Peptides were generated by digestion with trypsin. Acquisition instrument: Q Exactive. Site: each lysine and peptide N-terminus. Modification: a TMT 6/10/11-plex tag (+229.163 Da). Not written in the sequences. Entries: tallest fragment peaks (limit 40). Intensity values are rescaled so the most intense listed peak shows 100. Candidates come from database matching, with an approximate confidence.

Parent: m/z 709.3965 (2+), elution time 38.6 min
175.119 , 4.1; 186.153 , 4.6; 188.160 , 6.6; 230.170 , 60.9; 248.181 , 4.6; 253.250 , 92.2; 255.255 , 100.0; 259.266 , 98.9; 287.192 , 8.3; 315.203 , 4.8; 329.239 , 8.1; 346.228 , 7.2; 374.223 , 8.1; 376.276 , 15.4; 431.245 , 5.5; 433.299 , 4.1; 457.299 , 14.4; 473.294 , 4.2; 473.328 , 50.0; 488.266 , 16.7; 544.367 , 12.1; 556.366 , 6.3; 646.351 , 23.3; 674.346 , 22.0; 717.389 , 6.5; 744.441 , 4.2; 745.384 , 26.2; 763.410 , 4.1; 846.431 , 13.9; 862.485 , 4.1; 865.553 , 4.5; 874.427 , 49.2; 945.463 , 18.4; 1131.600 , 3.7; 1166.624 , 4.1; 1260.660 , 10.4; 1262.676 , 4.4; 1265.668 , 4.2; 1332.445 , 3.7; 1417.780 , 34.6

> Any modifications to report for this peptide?
No, none to report.

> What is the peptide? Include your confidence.
GSGGWAEAPK (prob. 99%)

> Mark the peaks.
[(376.276, "y1"), (473.328, "y2"), (544.367, "y3"), (744.441, "y5"), (1131.600, "y9"), (287.192, "b1"), (374.223, "b2"), (431.245, "b3"), (488.266, "b4"), (674.346, "b5"), (745.384, "b6"), (874.427, "b7"), (945.463, "b8"), (346.228, "a2"), (646.351, "a5"), (717.389, "a6"), (846.431, "a7"), (1417.780, "precursor"), (230.170, "cleaved tag")]